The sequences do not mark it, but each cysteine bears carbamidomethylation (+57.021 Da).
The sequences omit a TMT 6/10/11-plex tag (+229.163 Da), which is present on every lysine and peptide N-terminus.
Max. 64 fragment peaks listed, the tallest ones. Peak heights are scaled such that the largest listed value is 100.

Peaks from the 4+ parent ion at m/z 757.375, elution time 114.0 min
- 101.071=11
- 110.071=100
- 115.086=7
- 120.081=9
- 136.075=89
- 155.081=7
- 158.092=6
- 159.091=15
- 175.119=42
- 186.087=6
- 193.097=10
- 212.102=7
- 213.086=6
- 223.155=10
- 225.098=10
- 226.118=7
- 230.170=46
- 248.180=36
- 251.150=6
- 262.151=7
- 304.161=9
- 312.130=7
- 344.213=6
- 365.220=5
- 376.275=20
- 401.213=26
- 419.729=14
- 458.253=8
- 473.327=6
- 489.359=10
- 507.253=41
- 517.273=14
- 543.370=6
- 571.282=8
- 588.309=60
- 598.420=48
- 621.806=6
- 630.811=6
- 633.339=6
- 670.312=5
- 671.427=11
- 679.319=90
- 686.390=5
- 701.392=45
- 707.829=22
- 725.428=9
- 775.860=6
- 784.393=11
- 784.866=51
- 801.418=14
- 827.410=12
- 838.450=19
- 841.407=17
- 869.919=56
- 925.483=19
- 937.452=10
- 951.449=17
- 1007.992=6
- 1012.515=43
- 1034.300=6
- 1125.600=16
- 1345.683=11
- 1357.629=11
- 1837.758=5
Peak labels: 175.119 y1; 304.161 y2; 517.273 y4; 588.309 y5; 701.392 y6; 838.450 y7; 419.729 y7++; 925.483 y8; 1012.515 y9; 1125.600 y10; 1345.683 y12; 344.213 b1; 686.390 b3; 801.418 b4; 401.213 b4++; 507.253 b6++; 571.282 b7++; 621.806 b8++; 1357.629 b9; 679.319 b9++; 707.829 b10++; 784.866 b12++; 841.407 b13++; 869.919 b14++; 951.449 b15++; 1007.992 b16++; 158.092 y1-NH3; 784.393 b4-NH3; 670.312 b9-H2O++; 775.860 b12-H2O++; 155.081 int(GP); 186.087 int(AN); 212.102 int(GPG); 213.086 int(DP); 223.155 int(HI-CO); 225.098 int(SH); 251.150 int(HI); 312.130 int(SSH); 101.071 imm Q; 110.071 imm H; 136.075 imm Y; 159.091 imm W; 230.170 intact tag
Top candidate: NWRDPDQTDGPGLGYLSSHIANVER, 99%
Modifications: only the fixed ones; Chemical formula: C128[13C]4H201N38[15N]O43; Intensity explained: 81%; Protein's organism: Mus musculus; Stretches of unproven order: W2-R3, P5-D6, P11-G12, N22-V23

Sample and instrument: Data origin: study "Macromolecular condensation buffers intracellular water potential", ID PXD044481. This sample is of Mus musculus origin. Sample details: material: primary lung fibroblasts; tmt channels: control, hypoosmotic, hyperosmotic, low temperature, high temperature (duplicates) mixed in one run. Protein digestion was performed with trypsin. Fragmentation by HCD; spectra measured on Q Exactive.